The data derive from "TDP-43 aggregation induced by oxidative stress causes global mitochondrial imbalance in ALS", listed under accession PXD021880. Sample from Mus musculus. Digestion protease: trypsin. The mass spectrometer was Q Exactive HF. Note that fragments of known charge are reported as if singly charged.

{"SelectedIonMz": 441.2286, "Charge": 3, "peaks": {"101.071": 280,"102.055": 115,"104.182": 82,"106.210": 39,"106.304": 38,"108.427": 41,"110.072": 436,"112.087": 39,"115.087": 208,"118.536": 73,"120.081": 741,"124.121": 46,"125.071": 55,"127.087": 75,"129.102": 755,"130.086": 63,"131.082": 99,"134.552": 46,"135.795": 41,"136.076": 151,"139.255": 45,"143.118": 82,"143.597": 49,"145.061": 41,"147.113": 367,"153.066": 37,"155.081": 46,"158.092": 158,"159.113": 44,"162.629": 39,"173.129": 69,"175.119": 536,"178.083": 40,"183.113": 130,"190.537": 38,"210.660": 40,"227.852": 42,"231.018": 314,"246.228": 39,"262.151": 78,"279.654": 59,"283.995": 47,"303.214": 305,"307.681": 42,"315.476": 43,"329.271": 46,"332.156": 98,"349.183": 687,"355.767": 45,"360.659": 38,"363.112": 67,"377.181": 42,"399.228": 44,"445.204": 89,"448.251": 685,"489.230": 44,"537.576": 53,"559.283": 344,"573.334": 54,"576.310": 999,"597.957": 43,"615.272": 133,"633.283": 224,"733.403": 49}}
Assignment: SGKGDSTLQVSSR
How sure: 99%
Formula: C52H92N18O22
Monoisotopic mass: 1320.6634 Da
Share of listed intensity explained: 45%
Cleavages seen: 8 of 12
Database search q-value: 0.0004
Precursor neutral mass: 1320.664 Da
Peak identities: 576.310 [y5] | 349.183 [y3] | 448.251 [y4] | 175.119 [y1] | 559.283 [y5-NH3] | 101.071 [Q immonium] | 633.283 [b7] | 158.092 [y1-NH3] | 615.272 [b7-H2O] | 332.156 [y3-NH3] | 445.204 [b5] | 262.151 [y2] | 279.654 [y5-H2O(2+)] | 145.061 [b2] | 112.087 [R-NH3 immonium]